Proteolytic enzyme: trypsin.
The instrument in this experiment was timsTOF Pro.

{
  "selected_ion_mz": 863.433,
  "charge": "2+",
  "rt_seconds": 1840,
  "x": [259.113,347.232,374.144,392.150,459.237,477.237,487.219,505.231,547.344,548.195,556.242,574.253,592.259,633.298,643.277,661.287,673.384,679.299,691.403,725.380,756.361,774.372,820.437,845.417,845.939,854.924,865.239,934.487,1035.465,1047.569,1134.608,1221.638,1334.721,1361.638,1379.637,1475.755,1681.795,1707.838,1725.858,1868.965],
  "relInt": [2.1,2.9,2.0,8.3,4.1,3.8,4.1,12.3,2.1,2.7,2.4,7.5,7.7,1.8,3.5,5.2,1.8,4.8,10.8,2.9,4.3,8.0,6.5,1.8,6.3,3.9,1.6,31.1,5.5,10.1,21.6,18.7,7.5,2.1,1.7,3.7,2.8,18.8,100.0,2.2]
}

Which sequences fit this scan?
EFDLSSINEGSTVTVK
Confidence: near certain, 99%

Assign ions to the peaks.
| m/z | ion |
|---|---|
| 1725.858 | precursor+ |
| 934.487 | y9+ |
| 1134.608 | y11+ |
| 1221.638 | y12+ |
| 505.231 | b4+ |
| 691.403 | y7+ |
| 1047.569 | y10+ |
| 392.150 | b3+ |
| 774.372 | b7-H2O+ |
| 592.259 | b5+ |
| 574.253 | b5-H2O+ |
| 1334.721 | y13+ |
| 820.437 | y8+ |
| 1035.465 | b9+ |
| 661.287 | b6-H2O+ |
| 679.299 | b6+ |
| 459.237 | y9-NH3++ |
| 487.219 | b4-H2O+ |
| 854.924 | precursor-NH3++ |
| 477.237 | a4+ |
| 347.232 | y3+ |
| 725.380 | y14++ |
| 547.344 | y5+ |
| 1361.638 | b13-H2O+ |
| 673.384 | y7-H2O+ |
| 1379.637 | b13+ |

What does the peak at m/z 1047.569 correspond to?
Assignment for m/z 1047.569: y10+, i.e. the last 10 residues (INEGSTVTVK), charge 1+.

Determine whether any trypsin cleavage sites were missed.
No.

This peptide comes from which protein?
Cytochrome b-c1 complex subunit Rieske, mitochondrial (AM587_10011233, W2M1B7), residues 94 to 109 (not unique: other genes encoding it, 1).